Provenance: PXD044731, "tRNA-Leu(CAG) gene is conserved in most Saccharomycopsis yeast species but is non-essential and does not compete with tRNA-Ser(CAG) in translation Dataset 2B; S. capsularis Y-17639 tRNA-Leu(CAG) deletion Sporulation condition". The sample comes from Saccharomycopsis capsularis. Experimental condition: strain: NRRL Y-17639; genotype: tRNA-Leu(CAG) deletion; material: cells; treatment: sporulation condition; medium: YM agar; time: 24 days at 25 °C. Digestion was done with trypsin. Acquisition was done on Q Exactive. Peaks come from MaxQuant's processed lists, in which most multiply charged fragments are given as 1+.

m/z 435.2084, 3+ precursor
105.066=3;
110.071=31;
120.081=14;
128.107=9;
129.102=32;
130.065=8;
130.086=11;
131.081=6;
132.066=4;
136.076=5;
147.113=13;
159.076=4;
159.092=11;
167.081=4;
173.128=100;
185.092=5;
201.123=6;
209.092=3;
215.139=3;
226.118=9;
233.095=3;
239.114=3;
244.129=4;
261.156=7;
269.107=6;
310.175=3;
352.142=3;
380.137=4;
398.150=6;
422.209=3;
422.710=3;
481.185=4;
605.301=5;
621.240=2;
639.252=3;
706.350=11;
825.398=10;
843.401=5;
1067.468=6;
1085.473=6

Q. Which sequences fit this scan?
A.
  SIEMHTGTWNK (confident)

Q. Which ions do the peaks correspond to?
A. 147.113 y1; 261.156 y2; 131.081 y2++; 605.301 y5; 706.350 y6; 843.401 y7; 422.209 y7++; 201.123 b2; 129.102 y1-H2O; 130.086 y1-NH3; 244.129 y2-NH3; 825.398 y7-H2O; 1085.473 y9-H2O; 173.128 a2; 159.076 internal-TG; 239.114 internal-HT; 269.107 internal-MH; 380.137 internal-EMH-H2O; 398.150 internal-EMH; 110.071 immonium H; 159.092 immonium W